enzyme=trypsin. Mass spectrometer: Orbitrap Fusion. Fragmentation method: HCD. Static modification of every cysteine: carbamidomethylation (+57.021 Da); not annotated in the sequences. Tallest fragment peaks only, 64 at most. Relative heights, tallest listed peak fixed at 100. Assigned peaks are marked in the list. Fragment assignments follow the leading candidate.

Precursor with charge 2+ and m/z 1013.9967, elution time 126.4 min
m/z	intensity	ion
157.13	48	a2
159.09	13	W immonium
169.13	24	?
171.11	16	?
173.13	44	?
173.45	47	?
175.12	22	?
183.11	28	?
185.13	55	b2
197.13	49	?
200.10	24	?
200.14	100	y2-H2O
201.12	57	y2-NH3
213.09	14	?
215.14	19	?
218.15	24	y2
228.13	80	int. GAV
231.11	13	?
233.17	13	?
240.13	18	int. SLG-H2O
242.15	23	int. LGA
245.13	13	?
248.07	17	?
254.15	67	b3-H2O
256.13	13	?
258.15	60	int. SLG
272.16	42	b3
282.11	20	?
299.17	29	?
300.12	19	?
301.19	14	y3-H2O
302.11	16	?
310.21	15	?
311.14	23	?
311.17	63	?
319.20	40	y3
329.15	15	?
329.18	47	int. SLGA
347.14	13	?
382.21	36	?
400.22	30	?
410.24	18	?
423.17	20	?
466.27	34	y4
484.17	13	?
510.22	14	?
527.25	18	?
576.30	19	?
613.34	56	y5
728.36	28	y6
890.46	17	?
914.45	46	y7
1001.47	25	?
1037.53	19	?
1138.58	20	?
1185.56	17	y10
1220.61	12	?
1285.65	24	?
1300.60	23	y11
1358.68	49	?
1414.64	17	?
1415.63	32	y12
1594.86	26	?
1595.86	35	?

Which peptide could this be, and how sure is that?
AISLGAVDN(+0.98)GDVWDFFTAK
Estimated probability: 90%
Also possible: none close

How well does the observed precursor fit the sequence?
Theoretical m/z 1013.9915; mass error +5.2 ppm.